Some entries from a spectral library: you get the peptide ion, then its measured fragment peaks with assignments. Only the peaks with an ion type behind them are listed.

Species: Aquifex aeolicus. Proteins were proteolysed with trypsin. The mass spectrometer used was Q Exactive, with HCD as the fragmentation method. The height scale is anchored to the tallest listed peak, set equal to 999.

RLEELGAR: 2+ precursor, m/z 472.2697
157.108 221 y1-H2O
158.092 215 y1-NH3
171.112 121 int(LG)
175.119 715 y1
253.165 155 b2-NH3
303.175 175 y3
399.236 153 b3
416.260 255 y4
463.757 999 precursor-NH3 2+
528.277 275 b4
698.385 295 b6
741.425 276 a7
769.417 389 b7
787.428 390 y7
How sure: 99%

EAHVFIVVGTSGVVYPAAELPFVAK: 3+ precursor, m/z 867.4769
169.097 91 int(PA)
185.165 107 int(IV-CO)
201.123 85 y2-NH3
213.159 106 int(IV)
369.177 83 int(PAAE)
437.211 97 b4
482.260 147 int(PAAEL)
521.800 315 y10 2+
527.288 123 b10 2+
561.340 476 y5
584.278 124 b5
590.311 306 b12-H2O 2+
603.332 137 y11 2+
674.429 109 y6
697.366 239 b6
796.435 362 b7
803.468 104 y7
874.504 177 y8
895.503 295 b8
945.539 158 y9
952.527 155 b9
1035.558 258 b10-H2O
1042.593 999 y10
1053.571 80 b10
1179.611 215 b12-H2O
1197.628 140 b12
1205.659 775 y11
1296.691 157 b13
1304.723 153 y12
1395.764 110 b14
How sure: 95%

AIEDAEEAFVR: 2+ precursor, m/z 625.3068
157.134 999 a2
175.119 182 y1
185.128 405 b2
201.086 55 int(AE)
215.139 81 int(IE-CO)
217.082 40 int(ED-CO)
227.067 42 int(ED-H2O)
243.134 68 int(IE)
245.077 63 int(ED)
274.187 49 y2
296.159 32 b3-H2O
298.103 40 int(EDA-H2O)
316.113 33 int(EDA)
358.159 45 int(IED)
421.257 119 y3
429.200 58 b4
492.293 198 y4
616.789 61 precursor-NH3 2+
621.335 302 y5
732.370 43 y6-H2O
750.379 289 y6
821.415 341 y7
936.443 662 y8
1047.476 124 y9-H2O
1065.485 948 y9
How sure: 99%

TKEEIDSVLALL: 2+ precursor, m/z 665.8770
157.134 263 int(LA-CO)
159.112 53 int(SV-CO)
185.128 329 int(LA)
187.107 67 int(SV)
201.123 75 int(ID-CO)
229.118 60 int(ID)
230.150 74 b2
245.186 598 y2
284.123 57 int(DSV-H2O)
302.136 48 int(DSV)
442.724 99 b8-H2O 2+
451.725 115 b8 2+
488.238 74 b4
508.268 84 b9 2+
601.315 120 b5
716.342 95 b6
785.372 85 b7-H2O
803.374 161 b7
884.435 233 b8-H2O
902.445 999 b8
997.518 109 b9-H2O
1015.529 472 b9
1068.559 228 b10-H2O
1086.566 888 b10
1199.659 70 b11
How sure: 99%

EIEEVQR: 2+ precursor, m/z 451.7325
158.092 19 y1-NH3
175.119 256 y1
215.139 644 a2
225.123 171 b2-H2O
228.133 19 int(VQ)
231.098 27 int(EE-CO)
241.082 113 int(EE-H2O)
243.134 93 b2
259.093 153 int(EE)
285.167 19 y2-H2O
286.151 141 y2-NH3
303.178 364 y2
321.664 26 y5-H2O 2+
340.150 35 int(EEV-H2O)
354.166 89 b3-H2O
358.161 18 int(EEV)
372.178 19 b3
385.219 44 y3-NH3
402.246 440 y3
483.208 36 b4-H2O
513.277 84 y4-H2O
531.289 553 y4
642.321 262 y5-H2O
660.331 999 y5
773.415 30 y6
How sure: 99%